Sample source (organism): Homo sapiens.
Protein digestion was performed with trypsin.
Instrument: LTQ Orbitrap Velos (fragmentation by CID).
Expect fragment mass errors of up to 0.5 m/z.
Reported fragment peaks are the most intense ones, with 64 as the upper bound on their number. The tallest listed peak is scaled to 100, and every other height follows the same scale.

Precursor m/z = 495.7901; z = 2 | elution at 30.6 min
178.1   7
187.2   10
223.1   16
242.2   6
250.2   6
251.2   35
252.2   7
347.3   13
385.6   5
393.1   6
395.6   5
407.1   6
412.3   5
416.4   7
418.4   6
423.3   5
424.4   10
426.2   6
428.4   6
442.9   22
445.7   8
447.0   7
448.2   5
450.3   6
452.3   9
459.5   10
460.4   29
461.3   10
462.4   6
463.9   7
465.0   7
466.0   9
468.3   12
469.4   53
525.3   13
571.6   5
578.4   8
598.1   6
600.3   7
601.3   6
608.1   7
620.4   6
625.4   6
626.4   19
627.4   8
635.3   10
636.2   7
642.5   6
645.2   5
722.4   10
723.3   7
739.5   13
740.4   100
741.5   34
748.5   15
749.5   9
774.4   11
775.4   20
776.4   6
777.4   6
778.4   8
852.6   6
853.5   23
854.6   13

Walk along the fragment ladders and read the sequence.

A precursor at m/z 495.7901 with charge 2+ means a neutral mass of 989.566 Da.

The y ladder begins at 19.018 (water plus a proton) and is read from the C-terminus:
y 412.3: +393.3 = an unassigned stretch
y 525.3: +113.0 = L/I
y 626.4: +101.1 = T
y 740.4: +114.0 = N
y 853.5: +113.1 = L/I
The gap from the last y ion to the whole peptide (MH+) is 137.1, which corresponds to H

So far the sequence reads HLNTL{393.3}, with masses in place of the unread parts. Leu and Ile weigh the same, so both are written L.

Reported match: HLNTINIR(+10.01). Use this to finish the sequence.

393.3 Da is NIR(+10.01), whose residues add up to 393.236.
Calculated mass 989.565 Da; observed 989.566 Da.

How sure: 0.99
Peak labels:
740.4: y6
251.2: b2
741.5: y6 M+1
853.5: y7
626.4: y5
223.1: a2
525.3: y4
347.3: b6^2 or b3-18
854.6: y7 M+1
722.4: y6-18
627.4: y5 M+1
412.3: y3